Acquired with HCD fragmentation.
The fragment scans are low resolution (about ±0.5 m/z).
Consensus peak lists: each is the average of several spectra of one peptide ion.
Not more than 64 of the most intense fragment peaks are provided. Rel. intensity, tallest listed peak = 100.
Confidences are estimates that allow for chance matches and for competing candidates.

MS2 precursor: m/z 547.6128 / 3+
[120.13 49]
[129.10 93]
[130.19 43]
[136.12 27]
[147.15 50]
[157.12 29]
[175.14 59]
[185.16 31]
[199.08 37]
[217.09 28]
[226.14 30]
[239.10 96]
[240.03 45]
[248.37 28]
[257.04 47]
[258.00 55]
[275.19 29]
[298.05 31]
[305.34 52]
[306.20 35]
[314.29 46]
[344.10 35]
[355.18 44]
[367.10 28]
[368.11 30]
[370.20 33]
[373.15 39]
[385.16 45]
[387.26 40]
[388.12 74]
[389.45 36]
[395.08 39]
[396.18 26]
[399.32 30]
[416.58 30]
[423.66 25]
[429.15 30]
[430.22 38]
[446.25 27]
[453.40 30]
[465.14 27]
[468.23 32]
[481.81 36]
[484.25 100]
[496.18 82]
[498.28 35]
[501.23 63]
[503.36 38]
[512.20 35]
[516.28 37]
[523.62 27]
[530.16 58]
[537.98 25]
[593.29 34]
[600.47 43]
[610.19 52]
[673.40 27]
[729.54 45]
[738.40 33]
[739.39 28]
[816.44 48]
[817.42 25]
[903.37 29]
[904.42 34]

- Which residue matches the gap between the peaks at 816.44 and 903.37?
  The gap is 86.93, which matches serine (S), residue mass 87.03.

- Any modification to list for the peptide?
  No modifications to list.

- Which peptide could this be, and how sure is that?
  HTEQNQSSEVLIQK, almost certain, 99%

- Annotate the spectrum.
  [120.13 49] [b2++]
[129.10 93] [y1-H2O]
[130.19 43] [none]
[136.12 27] [none]
[147.15 50] [y1]
[157.12 29] [none]
[175.14 59] [none]
[185.16 31] [none]
[199.08 37] [none]
[217.09 28] [none]
[226.14 30] [none]
[239.10 96] [b2]
[240.03 45] [none]
[248.37 28] [none]
[257.04 47] [none]
[258.00 55] [none]
[275.19 29] [y2]
[298.05 31] [none]
[305.34 52] [none]
[306.20 35] [none]
[314.29 46] [none]
[344.10 35] [none]
[355.18 44] [none]
[367.10 28] [none]
[368.11 30] [b3]
[370.20 33] [none]
[373.15 39] [none]
[385.16 45] [none]
[387.26 40] [none]
[388.12 74] [y3]
[389.45 36] [none]
[395.08 39] [none]
[396.18 26] [none]
[399.32 30] [none]
[416.58 30] [none]
[423.66 25] [none]
[429.15 30] [none]
[430.22 38] [none]
[446.25 27] [none]
[453.40 30] [none]
[465.14 27] [none]
[468.23 32] [none]
[481.81 36] [none]
[484.25 100] [none]
[496.18 82] [b4]
[498.28 35] [none]
[501.23 63] [y4]
[503.36 38] [none]
[512.20 35] [none]
[516.28 37] [y9++]
[523.62 27] [none]
[530.16 58] [none]
[537.98 25] [none]
[593.29 34] [none]
[600.47 43] [y5]
[610.19 52] [b5]
[673.40 27] [none]
[729.54 45] [y6]
[738.40 33] [b6]
[739.39 28] [none]
[816.44 48] [y7]
[817.42 25] [y7 13C]
[903.37 29] [y8]
[904.42 34] [none]

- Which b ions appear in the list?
  b2, b3, b4, b5 and b6.

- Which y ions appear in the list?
  y1, y2, y3, y4, y5, y6, y7, y8 and y9.

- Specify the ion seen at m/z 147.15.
  mz=147.15; ion=y1; description=the last residue (K), charge 1+